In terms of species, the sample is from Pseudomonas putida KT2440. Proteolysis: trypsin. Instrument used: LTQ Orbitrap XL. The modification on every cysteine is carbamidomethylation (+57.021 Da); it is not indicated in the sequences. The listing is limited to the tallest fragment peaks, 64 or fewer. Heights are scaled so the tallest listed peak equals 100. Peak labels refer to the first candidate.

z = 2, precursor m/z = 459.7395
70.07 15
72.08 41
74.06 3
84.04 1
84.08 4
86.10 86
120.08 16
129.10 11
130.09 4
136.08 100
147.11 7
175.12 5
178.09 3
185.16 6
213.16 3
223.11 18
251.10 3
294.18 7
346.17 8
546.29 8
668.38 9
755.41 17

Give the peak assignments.
  147.11 y1 +K
  294.18 y2 +F
  668.38 y6
  755.41 y7 +S
  251.10 b2 +YS
  129.10 y1-H2O
  130.09 y1-NH3
  223.11 a2
  84.08 immonium K-NH3
  86.10 immonium L/I
  120.08 immonium F
  136.08 immonium Y

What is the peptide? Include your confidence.
#1 YSGFGLFK, probability 99%

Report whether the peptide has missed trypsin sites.
Missed cleavages: none.

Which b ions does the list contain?
b2.

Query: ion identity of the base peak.
m/z: 136.08 | Ion: immonium Y | Description: the immonium ion of tyrosine